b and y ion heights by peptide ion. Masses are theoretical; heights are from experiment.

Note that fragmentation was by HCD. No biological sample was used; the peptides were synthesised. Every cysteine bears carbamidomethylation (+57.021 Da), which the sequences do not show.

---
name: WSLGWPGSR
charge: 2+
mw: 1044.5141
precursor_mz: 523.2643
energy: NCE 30
mz: [175.119, 208.616, 274.119, 301.656, 319.172, 386.709, 387.203, 416.225, 444.224, 602.305, 630.303, 659.326, 772.410, 859.442]
intensity: [3, 3, 20, 2, 4, 1, 1, 100, 4, 20, 2, 68, 66, 53]
ion: ["y1", "y4++", "b2", "y5++", "y3", "y7++", "b3", "y4", "b4", "y5", "b5", "y6", "y7", "y8"]

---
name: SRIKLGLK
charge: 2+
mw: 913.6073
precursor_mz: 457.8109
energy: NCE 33
mz: [147.113, 244.140, 260.197, 299.705, 317.218, 328.216, 357.224, 384.758, 430.302, 485.319, 558.397, 598.404, 655.425, 768.509]
intensity: [100, 17, 19, 8, 25, 12, 6, 10, 16, 38, 7, 29, 81, 78]
ion: ["y1", "b2", "y2", "b5++", "y3", "b6++", "b3", "b7++", "y4", "b4", "y5", "b5", "b6", "b7"]

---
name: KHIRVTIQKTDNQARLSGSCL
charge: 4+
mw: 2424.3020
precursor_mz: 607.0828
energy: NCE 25
mz: [132.102, 266.161, 292.133, 379.165, 440.930, 488.806, 521.630, 545.309, 552.854, 597.343, 635.038, 660.891, 664.048, 683.055, 712.066, 720.723, 765.410, 766.410, 863.440]
intensity: [39, 1, 18, 2, 3, 2, 1, 1, 2, 3, 3, 3, 6, 12, 78, 5, 100, 67, 2]
ion: ["y1", "b2", "y2", "y3", "b11+++", "b8++", "b13+++", "b14+++", "b9++", "b15+++", "b16+++", "b11++", "b17+++", "b18+++", "b19+++", "y19+++", "b20+++", "y20+++", "y8"]

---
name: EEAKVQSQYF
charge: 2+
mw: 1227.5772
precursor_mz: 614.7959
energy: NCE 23
mz: [166.086, 259.092, 329.150, 450.725, 457.208, 458.225, 532.256, 544.240, 557.293, 672.299, 685.352, 771.367, 772.384, 899.462, 900.442, 970.499, 1063.505]
intensity: [36, 12, 100, 10, 4, 3, 20, 15, 7, 5, 20, 5, 6, 6, 64, 19, 13]
ion: ["y1", "b2", "y2", "b8++", "y3", "b4", "b9++", "y4", "b5", "y5", "b6", "y6", "b7", "y7", "b8", "y8", "b9"]

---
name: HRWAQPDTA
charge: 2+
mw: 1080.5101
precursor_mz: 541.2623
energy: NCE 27
mz: [191.103, 294.167, 340.175, 388.701, 403.182, 446.215, 496.738, 551.284, 679.342, 891.422, 944.458]
intensity: [14, 8, 21, 5, 48, 61, 33, 12, 100, 19, 7]
ion: ["y2", "b2", "b5++", "b6++", "y4", "b7++", "b8++", "b4", "b5", "b7", "y8"]

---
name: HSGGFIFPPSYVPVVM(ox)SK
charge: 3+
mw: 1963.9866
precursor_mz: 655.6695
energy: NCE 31
mz: [147.113, 225.098, 234.145, 300.150, 338.689, 339.141, 373.685, 381.180, 422.211, 480.249, 486.210, 561.797, 579.317, 599.294, 610.323, 676.370, 740.399, 746.362, 775.438, 938.502, 1025.534, 1027.500, 1122.586, 1190.563, 1219.639, 1289.631]
intensity: [12, 6, 4, 2, 14, 2, 3, 10, 5, 11, 19, 7, 6, 57, 86, 79, 3, 100, 7, 7, 7, 4, 34, 9, 7, 2]
ion: ["y1", "b2", "y2", "b6++", "y6++", "b4", "b7++", "y3", "b8++", "y4", "b5", "y10++", "y5", "b6", "y11++", "y6", "y13++", "b7", "y7", "y8", "y9", "b10", "y10", "b11", "y11", "b12"]

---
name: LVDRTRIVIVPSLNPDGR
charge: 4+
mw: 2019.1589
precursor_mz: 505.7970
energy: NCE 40
mz: [175.119, 213.160, 222.614, 232.140, 279.635, 318.535, 347.167, 371.222, 427.764, 444.220, 477.298, 484.288, 533.840, 558.263, 583.374, 631.901, 671.347, 675.417, 731.959, 758.379, 788.980, 837.507, 855.432, 1066.673, 1165.742, 1349.826]
intensity: [10, 3, 32, 100, 1, 1, 23, 8, 4, 75, 24, 1, 52, 23, 63, 12, 3, 51, 5, 2, 3, 3, 1, 2, 1, 1]
ion: ["y1", "b2", "y4++", "y2", "y5++", "b8+++", "y3", "b6++", "b7++", "y4", "b8++", "b4", "b9++", "y5", "b10++", "b11++", "y6", "b12++", "b13++", "y7", "b14++", "b15++", "y8", "b9", "b10", "b12"]